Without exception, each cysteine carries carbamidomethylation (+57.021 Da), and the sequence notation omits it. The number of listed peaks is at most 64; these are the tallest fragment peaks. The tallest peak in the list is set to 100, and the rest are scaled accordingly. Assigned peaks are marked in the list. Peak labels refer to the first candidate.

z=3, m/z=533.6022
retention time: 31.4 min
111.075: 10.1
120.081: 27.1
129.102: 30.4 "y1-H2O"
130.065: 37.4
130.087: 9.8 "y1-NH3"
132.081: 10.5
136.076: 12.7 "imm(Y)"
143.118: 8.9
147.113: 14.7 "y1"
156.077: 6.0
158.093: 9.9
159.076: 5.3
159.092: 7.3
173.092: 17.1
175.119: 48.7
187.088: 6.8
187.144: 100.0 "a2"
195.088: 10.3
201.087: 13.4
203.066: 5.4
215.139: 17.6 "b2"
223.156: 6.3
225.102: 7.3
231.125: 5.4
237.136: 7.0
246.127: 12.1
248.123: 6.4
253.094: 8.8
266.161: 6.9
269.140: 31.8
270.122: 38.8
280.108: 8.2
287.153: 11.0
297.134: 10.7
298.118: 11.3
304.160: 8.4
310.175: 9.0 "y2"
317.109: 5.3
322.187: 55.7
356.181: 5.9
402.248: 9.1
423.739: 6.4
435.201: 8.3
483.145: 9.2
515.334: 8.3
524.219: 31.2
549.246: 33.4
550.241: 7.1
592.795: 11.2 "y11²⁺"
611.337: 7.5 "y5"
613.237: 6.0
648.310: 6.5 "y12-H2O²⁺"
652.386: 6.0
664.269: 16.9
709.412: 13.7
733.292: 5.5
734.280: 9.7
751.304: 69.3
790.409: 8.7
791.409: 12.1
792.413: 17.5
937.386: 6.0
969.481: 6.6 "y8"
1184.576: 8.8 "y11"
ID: TLAEGSADDKSLTYK, strong, 90%
Modifications: none
Monoisotopic mass: 1597.7835 Da
Bonds covered: 6 of 14
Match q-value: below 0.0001
Source protein: Peptidyl-prolyl cis-trans isomerase (DPMN_109591, A0A9D4QN57)
Position in protein: 65-79
Observed mass: 1597.785 Da

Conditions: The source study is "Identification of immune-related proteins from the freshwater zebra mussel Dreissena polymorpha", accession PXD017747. Sample origin: Dreissena polymorpha. The protease used was trypsin. Measurements were performed with Q Exactive HF as the instrument.